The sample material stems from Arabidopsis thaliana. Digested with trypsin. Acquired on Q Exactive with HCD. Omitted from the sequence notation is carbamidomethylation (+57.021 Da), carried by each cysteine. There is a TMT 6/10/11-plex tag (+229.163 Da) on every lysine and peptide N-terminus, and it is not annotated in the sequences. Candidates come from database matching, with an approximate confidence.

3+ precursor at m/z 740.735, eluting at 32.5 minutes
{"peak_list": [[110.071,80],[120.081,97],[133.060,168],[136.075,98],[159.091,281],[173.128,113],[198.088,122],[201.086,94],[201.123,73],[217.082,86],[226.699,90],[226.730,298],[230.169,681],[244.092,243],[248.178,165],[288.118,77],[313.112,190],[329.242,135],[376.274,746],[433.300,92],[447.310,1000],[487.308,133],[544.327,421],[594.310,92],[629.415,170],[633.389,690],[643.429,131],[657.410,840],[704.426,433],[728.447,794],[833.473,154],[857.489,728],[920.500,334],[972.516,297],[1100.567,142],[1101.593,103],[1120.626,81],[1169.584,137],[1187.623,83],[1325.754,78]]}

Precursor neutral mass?
2219.183 Da = 3 × (m/z − 1.00728).

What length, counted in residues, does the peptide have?
The peptide is 17 residues long.

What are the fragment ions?
376.274	y1 +K
447.310	y2 +A
633.389	y3 +W
704.426	y4 +A
833.473	y5 +E
920.500	y6 +S
487.308	b3 +VSA
544.327	b4 +G
657.410	b5 +L
728.447	b6 +A
857.489	b7 +E
972.516	b8 +N[Deamidated]
1100.567	b9 +Q
1169.584	b10-H2O
629.415	a5
173.128	int SL-CO
201.086	int AE
201.123	int SL
217.082	int SE
244.092	int N[Deamidated]Q
288.118	int SEA
159.091	immonium W
230.169	whole tag

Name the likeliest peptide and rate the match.
VSAGLAEN[Deamidated]QSLSEAWAK 0.98